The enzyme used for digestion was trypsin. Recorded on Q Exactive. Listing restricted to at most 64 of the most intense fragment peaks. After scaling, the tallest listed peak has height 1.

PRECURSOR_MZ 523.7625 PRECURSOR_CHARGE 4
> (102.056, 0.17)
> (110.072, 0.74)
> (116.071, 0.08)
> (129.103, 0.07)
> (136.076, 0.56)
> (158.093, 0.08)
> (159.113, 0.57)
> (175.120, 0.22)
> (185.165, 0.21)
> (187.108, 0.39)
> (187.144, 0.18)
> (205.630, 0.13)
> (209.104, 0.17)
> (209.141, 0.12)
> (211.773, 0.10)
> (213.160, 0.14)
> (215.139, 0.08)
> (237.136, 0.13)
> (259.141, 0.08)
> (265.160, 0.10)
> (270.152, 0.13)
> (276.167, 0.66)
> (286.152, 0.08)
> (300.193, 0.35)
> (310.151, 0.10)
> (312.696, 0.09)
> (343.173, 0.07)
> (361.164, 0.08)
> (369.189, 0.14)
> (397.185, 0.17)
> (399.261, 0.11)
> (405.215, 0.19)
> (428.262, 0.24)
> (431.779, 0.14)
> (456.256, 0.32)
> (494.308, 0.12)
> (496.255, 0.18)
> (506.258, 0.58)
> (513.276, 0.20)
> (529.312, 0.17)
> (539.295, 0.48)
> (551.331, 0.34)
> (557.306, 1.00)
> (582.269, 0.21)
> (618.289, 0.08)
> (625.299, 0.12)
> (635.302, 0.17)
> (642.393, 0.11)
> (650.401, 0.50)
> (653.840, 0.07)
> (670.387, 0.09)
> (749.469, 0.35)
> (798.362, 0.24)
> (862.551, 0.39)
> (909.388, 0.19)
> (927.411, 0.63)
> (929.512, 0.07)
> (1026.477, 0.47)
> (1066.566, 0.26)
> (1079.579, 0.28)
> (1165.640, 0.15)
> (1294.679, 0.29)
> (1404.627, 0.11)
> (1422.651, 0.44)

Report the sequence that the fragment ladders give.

Precursor: m/z 523.7625; charge: 4+; neutral mass: 2091.021 Da.

In the y series, reading runs from the C-terminus and begins at water plus a proton (19.018):
y1 175.120: +156.102 = R
y2 276.167: +101.047 = T
y3 405.215: +129.048 = E
y4 506.258: +101.043 = T
y5 635.302: +129.044 = E
y6 798.362: +163.060 = Y
y7 927.411: +129.049 = E
y8 1026.477: +99.066 = V
y? 1422.651: +396.174 = an unresolved gap
MH+ exceeds the last y ion by 669.38, corresponding to an unresolved gap

Reading the b ions from the N-terminus, with a proton (1.007) as the start:
b2 286.152: +285.145 = a gap (could be E + R, or V + W, in either order)
b3 343.173: +57.021 = G
b4 456.256: +113.083 = L/I
b5 557.306: +101.050 = T
b6 670.387: +113.081 = L/I
b? 929.512: +259.125 = a gap (could be C + R, or K + M, in either order)
b? 1066.566: +137.054 = H
b? 1165.640: +99.074 = V
b? 1294.679: +129.039 = E

Sequence with mass gaps: <gap 285.145>GLTL<gap 259.125>HVEYETETR. Read L as L or I.

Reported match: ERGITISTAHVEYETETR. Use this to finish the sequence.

285.145: ER, 285.144 by calculation
259.125: STA, 259.117 by calculation
The whole peptide comes to 2091.023 Da, against 2091.021 measured.

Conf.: 99%
Fragment ions: 557.31 (b5); 110.07 (Imm-H); 276.17 (y2); 927.41 (y7); 506.26 (y4); 136.08 (Imm-Y); 539.30 (b5-H2O); 1026.48 (y8); 1422.65 (y12); 456.26 (b4); 1294.68 (b12); 1066.57 (b10); 798.36 (y6); 428.26 (a4); 175.12 (y1); 582.27 (y9^2+); 909.39 (y7-H2O); 405.22 (y3); 187.14 (IT-CO internal); 209.10 (AH internal); 635.30 (y5); 102.06 (a1); 397.19 (STAH internal); 529.31 (a5); 1165.64 (b11); 237.14 (HV internal); 270.15 (b5-H2O^2+); 209.14 (HV-CO internal); 642.39 (a6); 310.15 (TAH internal); 670.39 (b6); 158.09 (y1-NH3); 215.14 (IT internal); 259.14 (y2-NH3); 286.15 (b2); 929.51 (b9); 343.17 (b3)